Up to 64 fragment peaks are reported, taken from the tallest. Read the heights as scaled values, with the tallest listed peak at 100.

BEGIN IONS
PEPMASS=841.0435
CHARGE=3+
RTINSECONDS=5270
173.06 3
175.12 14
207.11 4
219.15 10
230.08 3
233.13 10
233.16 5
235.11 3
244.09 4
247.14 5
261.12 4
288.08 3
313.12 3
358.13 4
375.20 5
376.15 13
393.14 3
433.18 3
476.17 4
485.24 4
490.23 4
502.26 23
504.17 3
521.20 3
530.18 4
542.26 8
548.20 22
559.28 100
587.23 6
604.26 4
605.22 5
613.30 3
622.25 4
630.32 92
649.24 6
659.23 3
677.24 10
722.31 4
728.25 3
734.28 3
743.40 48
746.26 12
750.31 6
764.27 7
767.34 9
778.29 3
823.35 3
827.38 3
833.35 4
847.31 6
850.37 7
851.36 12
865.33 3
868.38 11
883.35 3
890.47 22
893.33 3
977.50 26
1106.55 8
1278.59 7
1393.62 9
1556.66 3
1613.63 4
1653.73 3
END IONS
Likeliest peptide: FVQDNYTPYDGDESFLAGPTER (almost certain)
Molecular formula: C112H157N27O40 | Calculated mass: 2520.1081 Da | Error: +0.2 ppm | Matched intensity: 83% | Backbone bonds with an ion: 15 of 21 | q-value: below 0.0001 | Organism: Streptococcus mutans | Neutral mass: 2520.109 Da
Ion assignments:
175.12 → y1 +R
502.26 → y4 +PTE
559.28 → y5 +G
630.32 → y6 +A
743.40 → y7 +L
890.47 → y8 +F
977.50 → y9 +S
1106.55 → y10 +E
1278.59 → y12 +GD
1393.62 → y13 +D
1653.73 → y15 +PY
827.38 → y15++
247.14 → b2 +FV
375.20 → b3 +Q
490.23 → b4 +D
767.34 → b6 +NY
868.38 → b7 +T
485.24 → y4-NH3
542.26 → y5-NH3
750.31 → b6-NH3
850.37 → b7-H2O
851.36 → b7-NH3
1613.63 → b14-H2O
219.15 → a2
173.06 → DG internal
207.11 → SF-CO internal
230.08 → DN internal
233.13 → PY-CO internal
235.11 → SF internal
244.09 → QD internal
261.12 → PY internal
288.08 → DGD internal
358.13 → QDN internal
376.15 → PYD internal
393.14 → DNY internal
521.20 → QDNY internal
548.20 → PYDGD internal
677.24 → PYDGDE internal

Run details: This sample is of Streptococcus mutans serotype C origin. Recorded for this sample: material: cytoplasmic membrane; medium: Terleckyj defined medium; genotype: sfp deletion. Protease used: trypsin. Mass spectrometer used: Q Exactive HF.